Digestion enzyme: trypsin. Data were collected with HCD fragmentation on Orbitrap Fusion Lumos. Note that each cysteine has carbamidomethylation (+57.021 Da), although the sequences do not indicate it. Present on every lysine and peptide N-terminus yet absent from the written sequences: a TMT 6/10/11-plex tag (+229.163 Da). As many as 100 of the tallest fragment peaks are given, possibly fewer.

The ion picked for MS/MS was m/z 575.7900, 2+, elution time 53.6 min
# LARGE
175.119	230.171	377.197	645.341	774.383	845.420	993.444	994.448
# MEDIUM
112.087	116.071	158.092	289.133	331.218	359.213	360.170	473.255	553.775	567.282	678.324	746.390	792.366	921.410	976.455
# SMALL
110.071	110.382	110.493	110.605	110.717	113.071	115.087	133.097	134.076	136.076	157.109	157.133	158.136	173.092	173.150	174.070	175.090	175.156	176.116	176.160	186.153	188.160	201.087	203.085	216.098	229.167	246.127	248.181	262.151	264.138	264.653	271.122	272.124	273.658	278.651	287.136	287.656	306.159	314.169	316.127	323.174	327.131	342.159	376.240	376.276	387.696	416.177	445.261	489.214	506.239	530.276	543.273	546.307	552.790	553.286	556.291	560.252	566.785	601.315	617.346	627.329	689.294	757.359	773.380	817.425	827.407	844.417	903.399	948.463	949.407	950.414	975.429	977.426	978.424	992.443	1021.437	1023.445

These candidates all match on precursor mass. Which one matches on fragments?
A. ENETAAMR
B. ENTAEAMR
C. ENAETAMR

B - ENTAEAMR.

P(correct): 99%
What each peak is: 112.09 immonium R-NH3 | 157.11 y1-H2O | 158.09 y1-NH3 | 173.09 int TA | 175.09 int AM-CO | 175.12 y1 | 201.09 int AE | 203.09 int AM | 216.10 int NT | 230.17 intact tag | 272.12 int AEA | 287.14 int NTA | 306.16 y2 | 331.22 a1 | 359.21 b1 | 360.17 y3-NH3 | 377.20 y3 | 416.18 int NTAE | 445.26 a2 | 473.26 b2 | 489.21 y4-NH3 | 506.24 y4 | 546.31 a3 | 556.29 b3-H2O | 560.25 y5-NH3 | 566.79 parent-H2O++ | 567.28 parent-NH3++ | 617.35 a4 | 627.33 b4-H2O | 645.34 b4 | 678.32 y6 | 746.39 a5 | 757.36 b5-NH3 | 774.38 b5 | 792.37 y7 | 817.43 a6 | 827.41 b6-H2O | 845.42 b6 | 948.46 a7 | 976.46 b7